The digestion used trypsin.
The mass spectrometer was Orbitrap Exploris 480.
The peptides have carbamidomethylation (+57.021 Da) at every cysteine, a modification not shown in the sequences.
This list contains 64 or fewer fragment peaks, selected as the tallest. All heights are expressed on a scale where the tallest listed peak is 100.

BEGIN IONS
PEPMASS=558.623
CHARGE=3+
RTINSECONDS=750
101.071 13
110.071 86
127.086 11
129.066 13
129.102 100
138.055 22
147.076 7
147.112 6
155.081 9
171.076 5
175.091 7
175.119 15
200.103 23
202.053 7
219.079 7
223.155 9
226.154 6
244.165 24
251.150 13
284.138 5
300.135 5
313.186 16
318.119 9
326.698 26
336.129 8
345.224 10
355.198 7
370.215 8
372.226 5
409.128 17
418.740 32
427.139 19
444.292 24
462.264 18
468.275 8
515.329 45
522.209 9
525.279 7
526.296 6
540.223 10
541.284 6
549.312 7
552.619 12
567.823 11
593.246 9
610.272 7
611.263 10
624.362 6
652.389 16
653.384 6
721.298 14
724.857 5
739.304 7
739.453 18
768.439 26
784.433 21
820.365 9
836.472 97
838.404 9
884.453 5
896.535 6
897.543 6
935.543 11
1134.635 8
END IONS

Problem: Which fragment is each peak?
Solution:
mz,ion
175.12,y1 +R
345.22,y3 +VA
444.29,y4 +V
515.33,y5 +A
652.39,y6 +H
326.70,y6(2+)
370.22,y7(2+) +S
836.47,y8 +P
418.74,y8(2+)
935.54,y9 +V
468.28,y9(2+)
1134.64,y11 +AQ
567.82,y11(2+)
624.36,y12(2+) +L
462.26,y13(3+) +H
427.14,b3 +ECH
540.22,b4 +L
611.26,b5 +A
409.13,b3-18
522.21,b4-18
593.25,b5-18
552.62,p-18(3+)
200.10,int AQ
223.16,int HL-28
251.15,int HL
313.19,int LAQ
101.07,Imm-Q
110.07,Imm-H

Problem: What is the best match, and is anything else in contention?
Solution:
1) ECHLAQVPSHAVVAR [high, 99%]